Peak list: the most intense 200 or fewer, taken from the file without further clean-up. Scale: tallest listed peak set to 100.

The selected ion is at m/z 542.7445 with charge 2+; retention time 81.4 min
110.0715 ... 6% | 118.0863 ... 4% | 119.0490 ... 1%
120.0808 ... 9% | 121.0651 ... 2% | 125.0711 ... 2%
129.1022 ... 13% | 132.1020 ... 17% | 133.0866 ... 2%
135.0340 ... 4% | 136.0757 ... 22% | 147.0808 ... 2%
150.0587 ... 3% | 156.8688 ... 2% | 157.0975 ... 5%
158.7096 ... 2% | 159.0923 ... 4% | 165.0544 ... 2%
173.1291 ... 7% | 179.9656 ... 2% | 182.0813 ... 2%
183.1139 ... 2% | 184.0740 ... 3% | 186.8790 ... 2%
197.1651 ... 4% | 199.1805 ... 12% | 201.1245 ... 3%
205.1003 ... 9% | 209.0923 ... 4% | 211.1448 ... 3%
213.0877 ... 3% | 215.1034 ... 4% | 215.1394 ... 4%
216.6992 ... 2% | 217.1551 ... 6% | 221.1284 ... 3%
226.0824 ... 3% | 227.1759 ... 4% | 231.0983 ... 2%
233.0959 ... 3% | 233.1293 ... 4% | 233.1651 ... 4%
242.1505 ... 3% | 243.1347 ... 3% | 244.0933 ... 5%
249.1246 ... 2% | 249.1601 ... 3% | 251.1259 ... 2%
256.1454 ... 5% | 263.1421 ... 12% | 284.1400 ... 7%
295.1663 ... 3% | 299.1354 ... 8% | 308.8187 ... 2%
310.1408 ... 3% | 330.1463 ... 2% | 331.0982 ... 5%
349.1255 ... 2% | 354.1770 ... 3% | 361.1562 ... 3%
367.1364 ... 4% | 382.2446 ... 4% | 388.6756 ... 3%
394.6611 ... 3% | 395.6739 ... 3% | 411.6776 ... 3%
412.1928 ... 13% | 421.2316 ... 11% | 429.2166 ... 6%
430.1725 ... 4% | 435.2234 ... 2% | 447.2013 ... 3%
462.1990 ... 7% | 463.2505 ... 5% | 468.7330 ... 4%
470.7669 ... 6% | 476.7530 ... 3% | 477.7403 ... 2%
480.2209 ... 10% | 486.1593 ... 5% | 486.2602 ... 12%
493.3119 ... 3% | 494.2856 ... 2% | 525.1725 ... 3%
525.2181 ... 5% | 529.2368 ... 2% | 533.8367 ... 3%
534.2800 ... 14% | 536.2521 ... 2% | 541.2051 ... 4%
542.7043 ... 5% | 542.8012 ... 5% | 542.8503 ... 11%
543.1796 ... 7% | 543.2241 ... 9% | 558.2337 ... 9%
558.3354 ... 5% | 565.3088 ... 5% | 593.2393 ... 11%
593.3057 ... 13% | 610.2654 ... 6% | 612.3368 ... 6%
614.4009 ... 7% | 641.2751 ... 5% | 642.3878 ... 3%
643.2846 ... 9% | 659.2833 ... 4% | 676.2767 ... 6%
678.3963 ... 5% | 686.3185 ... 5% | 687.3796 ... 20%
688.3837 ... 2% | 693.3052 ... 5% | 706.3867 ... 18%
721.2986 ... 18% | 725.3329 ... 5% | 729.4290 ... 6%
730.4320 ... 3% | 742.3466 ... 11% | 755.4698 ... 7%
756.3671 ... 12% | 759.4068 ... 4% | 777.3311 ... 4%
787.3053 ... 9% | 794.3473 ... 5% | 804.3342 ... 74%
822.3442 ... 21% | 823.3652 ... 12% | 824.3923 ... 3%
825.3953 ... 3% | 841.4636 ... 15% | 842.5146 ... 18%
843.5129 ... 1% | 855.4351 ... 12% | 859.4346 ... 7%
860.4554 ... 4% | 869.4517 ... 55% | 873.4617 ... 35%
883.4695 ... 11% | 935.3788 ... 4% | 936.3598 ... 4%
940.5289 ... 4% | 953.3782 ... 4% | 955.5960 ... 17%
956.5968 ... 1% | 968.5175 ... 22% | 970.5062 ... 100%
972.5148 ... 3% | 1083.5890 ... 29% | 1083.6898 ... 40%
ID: YPSNMQTML
Probability correct: 0.99
Modified residues: none | Chemical formula: C46H73N11O15S2 | Precursor error: +1.4 ppm | Intensity explained: 18% | Backbone bonds with an ion: 5 of 8 | Protein match: FMR1-interacting protein NUFIP2 (NUFIP2, Q7Z417)
Fragment matches:
132.1020  y1+
136.0757  immonium Y
233.1293  a2+
263.1421  y2+
330.1463  b3-H2O+
462.1990  b4+
593.2393  b5+
693.3052  a6+
721.2986  b6+
794.3473  a7+
804.3342  b7-H2O+
822.3442  b7+
935.3788  b8-H2O+
936.3598  b8-NH3+
953.3782  b8+
Further peaks fit a co-eluting peptide: KLLDLQVRV/2 at m/z 542.35, with y1+ 118.0863, y5+ 614.4009, y6+ 729.4290, y7+ 842.5146, y8+ 955.5960

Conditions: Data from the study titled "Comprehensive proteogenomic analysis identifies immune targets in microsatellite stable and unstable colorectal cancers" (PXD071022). Sample: Homo sapiens. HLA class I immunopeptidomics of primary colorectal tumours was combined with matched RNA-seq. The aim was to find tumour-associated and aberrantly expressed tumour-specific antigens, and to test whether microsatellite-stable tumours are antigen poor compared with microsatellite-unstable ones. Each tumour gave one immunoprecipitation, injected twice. Recorded for this sample: material: primary tumor tissue (rectum); clinical group: rectum adenocarcinoma; extract: HLA class I peptides (W6/32 immunoprecipitation). Was there a digestion step? No, the peptides were measured without protease treatment. MS used: Orbitrap Ascend.